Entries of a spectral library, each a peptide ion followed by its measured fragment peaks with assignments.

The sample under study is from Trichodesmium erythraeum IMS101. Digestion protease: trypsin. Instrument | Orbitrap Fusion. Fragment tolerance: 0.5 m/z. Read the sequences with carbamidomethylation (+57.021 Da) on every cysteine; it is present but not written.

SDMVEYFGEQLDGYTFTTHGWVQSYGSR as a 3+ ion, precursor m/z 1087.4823
136.1 127 Y immonium
203.1 315 b2
229.1 171
231.2 93
265.1 91
283.2 131
311.2 98
315.1 203
316.1 119
319.2 200 y3
332.1 128
334.1 850 b3
335.1 129
340.2 92
351.2 84
360.2 132
387.2 97
405.2 176
422.1 127
433.1 275 b4
434.2 86 b4 isotope
437.2 87
445.2 83
452.2 83
458.3 290
459.2 180
462.2 138
469.3 82
477.2 89
482.2 191 y4
486.2 97
487.3 93
497.2 89
532.2 90
534.2 119 a5
543.2 119 y14 3+
544.2 148 b5-H2O
551.2 127 y5-H2O
562.2 246 b5
563.2 87 b5 isotope
569.2 344 y5
570.3 133 y5 isotope
580.3 86
588.8 110 y10 2+
589.2 86
625.3 85
626.2 95
680.3 152 y6-NH3
697.3 535 y6
698.3 204 y6 isotope
763.3 124 y13 2+
796.3 440 y7
797.4 171 y7 isotope
813.9 105
814.3 159 y14 2+
896.4 91
923.9 223
924.3 325 y16 2+
924.9 136
981.4 113
981.9 145 y17 2+
982.4 322 y8
983.4 160 y8 isotope
1038.5 168 y18 2+
1038.9 89
1039.4 999 y9
1039.9 96
1040.4 709
1041.4 148
1093.4 160
1094.0 160
1094.4 115
1176.5 505 y10
1177.5 445 y10 isotope
1178.5 182
1186.9 101
1195.0 110
1195.5 320 y21 2+
1196.0 148
1196.5 116
1260.5 82 y11-NH3
1268.5 104
1269.0 146 y22 2+
1269.5 132
1270.1 88
1277.6 348 y11
1278.6 309 y11 isotope
1279.5 125
1350.6 101 y23 2+
1351.1 98
1378.6 260 y12
1379.5 293
1380.6 102
1525.7 223 y13
1526.7 211 y13 isotope
1626.7 213 y14
1627.7 252 y14 isotope
1628.7 130
1846.7 83 y16
1847.8 132
Estimated confidence: 99%

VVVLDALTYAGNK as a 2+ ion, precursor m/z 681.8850
129.1 144 y1-H2O
130.2 110
136.1 204 Y immonium
171.2 767 a2
172.2 135
173.1 76
175.1 75
183.1 146
185.2 275
187.0 70
199.2 999 b2
200.1 206
213.1 106
215.1 92
225.1 85
226.1 71
244.1 128 y2-NH3
253.1 92
261.1 105 y2
270.1 73 a3
283.1 77
286.1 91
294.1 93
298.2 221 b3
299.2 140
300.1 191 y3-H2O
312.2 87
314.2 85
318.1 192 y3
323.2 100
328.1 88
336.1 79
341.2 170
342.2 90
345.1 77
346.2 84
356.1 96
360.1 75
371.1 90
383.2 143
389.2 282 y4
399.2 101
401.2 92
402.1 84
407.2 100
414.2 83
423.2 102
431.0 74
443.1 73
445.2 71
459.2 69
482.2 103
511.4 91
514.2 98
524.2 93
525.2 76
527.3 80
531.3 87
534.2 100
538.2 120
546.3 95
547.2 78
552.2 154 y5
553.3 106
573.3 70
607.2 72
613.3 75
615.3 100
617.3 80
625.2 133
635.3 73 y6-H2O
637.3 93
653.3 300 y6
654.3 205
675.3 73
710.3 135
728.3 73
730.3 91
740.3 93
766.4 212 y7
767.4 178
768.3 75
819.4 93 y8-H2O
821.3 75
827.3 394
837.4 208 y8
838.5 195
839.4 82
881.4 76
920.6 86
951.4 69
952.5 318 y9
953.4 271
954.4 101
987.4 73
1037.3 144
1065.5 239 y10
1066.5 173 y10 isotope
1164.6 144 y11
1165.6 176
Estimated confidence: 99%